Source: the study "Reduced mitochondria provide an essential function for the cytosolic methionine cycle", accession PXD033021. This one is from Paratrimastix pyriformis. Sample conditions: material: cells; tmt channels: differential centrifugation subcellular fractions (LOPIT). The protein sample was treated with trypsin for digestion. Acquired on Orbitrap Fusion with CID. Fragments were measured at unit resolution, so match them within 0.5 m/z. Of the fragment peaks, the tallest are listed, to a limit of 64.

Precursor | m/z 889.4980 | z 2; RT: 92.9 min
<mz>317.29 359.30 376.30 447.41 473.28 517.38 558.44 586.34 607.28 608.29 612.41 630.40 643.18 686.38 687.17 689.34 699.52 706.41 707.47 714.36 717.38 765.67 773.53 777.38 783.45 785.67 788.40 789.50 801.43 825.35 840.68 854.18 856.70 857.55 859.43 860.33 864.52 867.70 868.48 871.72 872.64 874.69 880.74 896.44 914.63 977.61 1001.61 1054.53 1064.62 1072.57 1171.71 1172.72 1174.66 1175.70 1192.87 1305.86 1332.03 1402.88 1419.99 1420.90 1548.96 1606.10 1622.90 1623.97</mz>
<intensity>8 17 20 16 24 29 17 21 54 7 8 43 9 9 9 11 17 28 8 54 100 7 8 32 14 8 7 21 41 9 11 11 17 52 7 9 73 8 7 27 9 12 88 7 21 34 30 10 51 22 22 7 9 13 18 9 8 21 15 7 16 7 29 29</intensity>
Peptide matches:
#1 (tmt)-ENLQSLSAVC(cam)AK(tmt) (0.99)
PTMs: a TMT 6/10/11-plex tag on the N-terminus, carbamidomethylation on C10 and a TMT 6/10/11-plex tag on K12
Mass error: +0.3 ppm
Intensity explained: 57%
Bond coverage: 10 of 11
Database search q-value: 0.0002
Protein: Translation initiation factor 3 subunit M (PAPYR_6100, A0ABQ8UG81)
Observed mass: 1776.981 Da
Stretches of unproven order: E1-N2
Peaks accounted for: {"359.30": "b1 or y1-17", "376.30": "y1", "447.41": "y2", "473.28": "b2", "558.44": "a3", "586.34": "b3", "607.28": "y3", "608.29": "y3 13C", "686.38": "a4", "689.34": "y4-17", "706.41": "y4", "707.47": "y4 13C", "714.36": "b4", "773.53": "a5", "777.38": "y5", "783.45": "b5-18", "801.43": "b5", "864.52": "y6", "880.74": "p-18(2+)", "896.44": "b6-18", "914.63": "b6", "977.61": "y7", "1001.61": "b7", "1054.53": "b8-18", "1064.62": "y8", "1072.57": "b8", "1171.71": "b9", "1172.72": "b9 13C", "1174.66": "y9-18", "1175.70": "y9-17", "1305.86": "y10"}